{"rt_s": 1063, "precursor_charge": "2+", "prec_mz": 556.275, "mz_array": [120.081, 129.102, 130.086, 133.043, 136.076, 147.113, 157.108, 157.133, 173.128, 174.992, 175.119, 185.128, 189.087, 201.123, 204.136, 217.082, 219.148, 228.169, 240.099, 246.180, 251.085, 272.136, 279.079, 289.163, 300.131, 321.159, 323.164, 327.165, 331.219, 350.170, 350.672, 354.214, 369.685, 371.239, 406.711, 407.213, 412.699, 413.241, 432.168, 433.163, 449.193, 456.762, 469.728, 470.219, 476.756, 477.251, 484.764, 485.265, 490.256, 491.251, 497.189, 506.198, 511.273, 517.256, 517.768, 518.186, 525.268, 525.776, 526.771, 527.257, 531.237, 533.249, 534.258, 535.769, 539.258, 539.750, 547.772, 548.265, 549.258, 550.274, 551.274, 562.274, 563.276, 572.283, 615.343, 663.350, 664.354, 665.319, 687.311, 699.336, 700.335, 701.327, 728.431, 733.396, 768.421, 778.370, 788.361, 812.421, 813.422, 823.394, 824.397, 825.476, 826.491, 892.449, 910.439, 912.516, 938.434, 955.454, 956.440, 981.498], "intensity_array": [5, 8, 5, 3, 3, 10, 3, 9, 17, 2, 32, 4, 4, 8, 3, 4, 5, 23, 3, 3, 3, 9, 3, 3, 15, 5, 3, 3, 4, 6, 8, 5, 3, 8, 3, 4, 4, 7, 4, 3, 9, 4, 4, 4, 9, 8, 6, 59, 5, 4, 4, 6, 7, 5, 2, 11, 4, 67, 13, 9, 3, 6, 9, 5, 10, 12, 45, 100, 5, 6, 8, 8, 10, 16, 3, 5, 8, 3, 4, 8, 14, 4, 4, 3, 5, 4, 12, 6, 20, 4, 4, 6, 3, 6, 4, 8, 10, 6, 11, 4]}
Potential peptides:
1. [Formyl]-DRLHLC[Carbamidomethyl]NR (0.65)
2. anything else (0.35)
Neutral mass: 1110.535 Da
Marked peaks: imm(C(cam)) (133.043), y1-H2O+ (157.108), y1+ (175.119), a2+ (272.136), y2+ (289.163), b2+ (300.131), y5++ (350.170), y6++ (406.711), y3-NH3+ (432.168), y3+ (449.193), y7++ (484.764), b4-NH3+ (533.249), b4+ (550.274), y4+ (562.274), b5+ (663.350), y5+ (699.336), y6+ (812.421), b6+ (823.394), b6+ isotope (824.397)

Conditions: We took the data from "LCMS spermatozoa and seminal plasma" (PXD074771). The biological material was derived from Equus caballus. Experimental condition: material: spermatozoa (semen pellet). The enzyme used for digestion was trypsin. Which instrument and fragmentation? Q Exactive HF and HCD.